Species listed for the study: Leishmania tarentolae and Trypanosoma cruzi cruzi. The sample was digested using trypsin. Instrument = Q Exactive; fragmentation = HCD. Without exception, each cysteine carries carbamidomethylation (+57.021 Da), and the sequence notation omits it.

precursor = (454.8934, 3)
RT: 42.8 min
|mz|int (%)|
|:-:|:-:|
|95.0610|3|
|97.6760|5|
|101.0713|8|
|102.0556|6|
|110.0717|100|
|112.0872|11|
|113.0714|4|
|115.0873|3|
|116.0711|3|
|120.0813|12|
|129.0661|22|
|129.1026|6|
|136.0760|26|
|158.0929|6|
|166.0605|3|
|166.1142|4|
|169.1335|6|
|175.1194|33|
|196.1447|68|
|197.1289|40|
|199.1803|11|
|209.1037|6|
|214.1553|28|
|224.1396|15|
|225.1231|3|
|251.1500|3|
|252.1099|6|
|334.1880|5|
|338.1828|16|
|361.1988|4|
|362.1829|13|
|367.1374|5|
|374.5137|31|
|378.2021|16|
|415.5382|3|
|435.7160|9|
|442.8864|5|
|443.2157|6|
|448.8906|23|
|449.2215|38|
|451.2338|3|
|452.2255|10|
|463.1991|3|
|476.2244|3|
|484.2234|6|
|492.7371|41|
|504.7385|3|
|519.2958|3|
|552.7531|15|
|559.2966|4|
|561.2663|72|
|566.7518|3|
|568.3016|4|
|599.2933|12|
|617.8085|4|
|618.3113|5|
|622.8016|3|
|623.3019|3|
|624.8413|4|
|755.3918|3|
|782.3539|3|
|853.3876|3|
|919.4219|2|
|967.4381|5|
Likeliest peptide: QIHNDRFNYR - near certain, 99%
Mods: none
Theoretical neutral mass: 1361.6589 Da
Mass error: -0.4 ppm
Share of listed intensity explained: 70%
Bonds covered: 9 of 9
Observed mass: 1361.658 Da
Peak annotations: 175.1194 (y1) | 338.1828 (y2) | 452.2255 (y3) | 599.2933 (y4) | 755.3918 (y5) | 378.2021 (y5^2+) | 435.7160 (y6^2+) | 492.7371 (y7^2+) | 561.2663 (y8^2+) | 374.5137 (y8^3+) | 617.8085 (y9^2+) | 158.0929 (y1-17) | 967.4381 (y7-17) | 484.2234 (y7-17^2+) | 552.7531 (y8-17^2+) | 224.1396 (b2-18) | 225.1231 (b2-17) | 361.1988 (b3-18) | 362.1829 (b3-17) | 476.2244 (b4-17) | 504.7385 (b8-17^2+) | 101.0713 (a1) | 214.1553 (a2) | 448.8906 (prec-18^3+) | 449.2215 (prec-17^3+) | 251.1500 (int IH) | 252.1099 (int HN) | 367.1374 (int HND) | 110.0717 (imm H) | 112.0872 (imm R-17) | 120.0813 (imm F) | 136.0760 (imm Y) | 618.3113 (y9^2+ isotope)